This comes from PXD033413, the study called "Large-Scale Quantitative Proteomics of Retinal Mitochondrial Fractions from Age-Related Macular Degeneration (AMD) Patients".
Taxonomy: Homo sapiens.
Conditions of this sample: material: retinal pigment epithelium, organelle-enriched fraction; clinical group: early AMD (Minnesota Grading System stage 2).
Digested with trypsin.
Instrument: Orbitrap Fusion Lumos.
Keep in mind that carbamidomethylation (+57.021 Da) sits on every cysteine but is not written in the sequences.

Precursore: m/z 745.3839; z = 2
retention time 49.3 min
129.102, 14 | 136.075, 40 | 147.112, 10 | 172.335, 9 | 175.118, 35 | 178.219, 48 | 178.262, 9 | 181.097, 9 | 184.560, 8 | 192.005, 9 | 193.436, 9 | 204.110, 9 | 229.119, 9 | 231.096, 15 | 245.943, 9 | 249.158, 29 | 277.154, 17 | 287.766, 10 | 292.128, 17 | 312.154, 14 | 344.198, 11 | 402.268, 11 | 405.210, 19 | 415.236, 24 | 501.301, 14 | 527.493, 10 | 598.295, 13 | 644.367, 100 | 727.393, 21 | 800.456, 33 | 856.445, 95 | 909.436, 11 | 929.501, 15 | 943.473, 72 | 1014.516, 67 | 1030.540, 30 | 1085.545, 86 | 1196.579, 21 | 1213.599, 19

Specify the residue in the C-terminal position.
R (arginine).

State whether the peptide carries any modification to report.
Nope.

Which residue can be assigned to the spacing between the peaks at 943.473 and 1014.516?
The two peaks differ by 71.043; this matches alanine (A), residue mass 71.037.

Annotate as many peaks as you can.
y6 (644.367); y8 (856.445); y11 (1085.545); y9 (943.473); y10 (1014.516); immonium Y (136.075); y1 (175.118); a2 (249.158); y12-17 (1196.579); b3 (405.210); y12 (1213.599); int. YQ (292.128); b2 (277.154); y12-18^2 (598.295)

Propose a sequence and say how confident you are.
1) IYQAASPDEGALVR, 99%

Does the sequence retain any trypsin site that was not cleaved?
Missed cleavages: none.

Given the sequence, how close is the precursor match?
m/z (calc) = 745.3859; error = -2.7 ppm.

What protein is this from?
Phospholipid-transporting ATPase IA (ATP8A1, Q9Y2Q0), residues 500 to 513.